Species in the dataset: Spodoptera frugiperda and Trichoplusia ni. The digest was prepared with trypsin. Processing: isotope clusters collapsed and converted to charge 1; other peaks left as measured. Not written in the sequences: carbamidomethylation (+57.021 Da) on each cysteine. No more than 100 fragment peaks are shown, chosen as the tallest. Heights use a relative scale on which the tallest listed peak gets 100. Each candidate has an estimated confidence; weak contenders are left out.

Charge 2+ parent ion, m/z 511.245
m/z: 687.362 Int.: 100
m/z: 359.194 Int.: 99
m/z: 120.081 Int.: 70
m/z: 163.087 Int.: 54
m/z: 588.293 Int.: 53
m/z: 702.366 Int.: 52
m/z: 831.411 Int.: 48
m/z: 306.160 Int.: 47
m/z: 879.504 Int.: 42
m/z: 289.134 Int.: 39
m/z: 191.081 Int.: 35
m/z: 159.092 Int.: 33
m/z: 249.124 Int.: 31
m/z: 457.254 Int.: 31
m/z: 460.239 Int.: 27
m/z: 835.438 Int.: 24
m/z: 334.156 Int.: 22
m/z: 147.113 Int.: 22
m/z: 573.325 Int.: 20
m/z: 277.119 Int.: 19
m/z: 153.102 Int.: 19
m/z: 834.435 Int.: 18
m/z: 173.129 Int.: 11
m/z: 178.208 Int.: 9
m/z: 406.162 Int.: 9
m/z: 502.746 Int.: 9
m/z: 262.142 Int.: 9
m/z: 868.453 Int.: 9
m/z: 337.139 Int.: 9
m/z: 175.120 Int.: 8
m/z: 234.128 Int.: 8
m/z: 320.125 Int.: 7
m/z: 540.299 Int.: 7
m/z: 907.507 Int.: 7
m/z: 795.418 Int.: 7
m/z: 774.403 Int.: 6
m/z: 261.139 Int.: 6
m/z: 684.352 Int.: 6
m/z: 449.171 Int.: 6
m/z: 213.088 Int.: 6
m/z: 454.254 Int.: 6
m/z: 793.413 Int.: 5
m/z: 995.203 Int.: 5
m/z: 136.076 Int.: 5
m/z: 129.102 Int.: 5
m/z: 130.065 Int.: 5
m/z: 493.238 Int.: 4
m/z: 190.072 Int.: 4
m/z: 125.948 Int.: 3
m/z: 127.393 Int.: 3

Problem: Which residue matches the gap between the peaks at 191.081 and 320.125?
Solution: Difference 129.044, in line with glutamate (E) (residue mass 129.043).

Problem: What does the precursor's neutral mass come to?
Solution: The expression (m/z − 1.00728) × 2 evaluates to 1020.475 Da.

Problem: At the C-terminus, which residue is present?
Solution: Lysine (K).

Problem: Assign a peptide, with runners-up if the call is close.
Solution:
  [Carbamyl]-FEELTPDK | fairly high, 90%

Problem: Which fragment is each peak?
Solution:
imm. F 120.081
y1-H2O 129.102
y1 147.113
a1 163.087
b1 191.081
int. PD 213.088
y2 262.142
b2 320.125
y3 359.194
b3 449.171
y4 460.239
y5 573.325
y6-H2O 684.352
y6 702.366
y7 831.411

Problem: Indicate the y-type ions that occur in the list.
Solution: y1, y2, y3, y4, y5, y6 and y7.

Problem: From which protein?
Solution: T-complex protein 1 subunit epsilon (LOC118279920, A0A9R0F2X2, Spodoptera frugiperda), residues 346 to 353 (not unique: other genes encoding it, 2).